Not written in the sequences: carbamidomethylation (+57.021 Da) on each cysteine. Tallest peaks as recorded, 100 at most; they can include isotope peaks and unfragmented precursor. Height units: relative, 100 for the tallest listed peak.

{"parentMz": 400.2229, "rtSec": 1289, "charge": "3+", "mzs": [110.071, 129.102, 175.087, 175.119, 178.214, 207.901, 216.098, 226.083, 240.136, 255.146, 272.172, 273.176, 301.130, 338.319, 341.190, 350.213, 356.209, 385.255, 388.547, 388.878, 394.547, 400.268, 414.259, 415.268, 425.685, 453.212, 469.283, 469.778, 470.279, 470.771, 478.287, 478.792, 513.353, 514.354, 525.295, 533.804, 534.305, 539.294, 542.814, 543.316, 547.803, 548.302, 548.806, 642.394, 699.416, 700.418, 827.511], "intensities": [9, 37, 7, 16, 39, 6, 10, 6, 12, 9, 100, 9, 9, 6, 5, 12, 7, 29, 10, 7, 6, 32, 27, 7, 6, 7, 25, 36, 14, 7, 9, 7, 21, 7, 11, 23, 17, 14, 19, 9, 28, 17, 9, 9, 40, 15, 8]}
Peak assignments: 175.119 is y1 +R, 272.172 is y2 +P, 385.255 is y3 +I, 513.353 is y4 +K, 642.394 is y5 +E, 699.416 is y6 +G, 350.213 is y6++, 827.511 is y7 +K, 414.259 is y7++, 478.287 is y8++ +Q, 542.814 is y9++ +E, 255.146 is y2-NH3, 469.283 is y8-H2O++, 469.778 is y8-NH3++, 533.804 is y9-H2O++, 226.083 is b2-H2O, 216.098 is a2, 394.547 is precursor-NH3+++, 273.176 is y2 isotope, 470.279 is y8-NH3++ isotope, 478.792 is y8++ isotope, 514.354 is y4 isotope, 534.305 is y9-H2O++ isotope, 543.316 is y9++ isotope, 700.418 is y6 isotope
Possible sequences:
- NEQKGEKIPR, 0.99
Elemental formula: C50H87N17O17 | Cleavages seen: 9 of 9 | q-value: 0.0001 | Neutral mass: 1197.647 Da | Order not fixed by the main ion series: none

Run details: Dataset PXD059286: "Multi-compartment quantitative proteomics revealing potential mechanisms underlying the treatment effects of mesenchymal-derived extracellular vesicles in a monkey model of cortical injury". The sample was obtained from Macaca mulatta. Sample conditions: material: depleted plasma; health: cortical injury of primary motor cortex; time: 14 days after injury (before second infusion). Proteolytic enzyme: trypsin. Fragmentation by HCD; spectra measured on Orbitrap Fusion Lumos.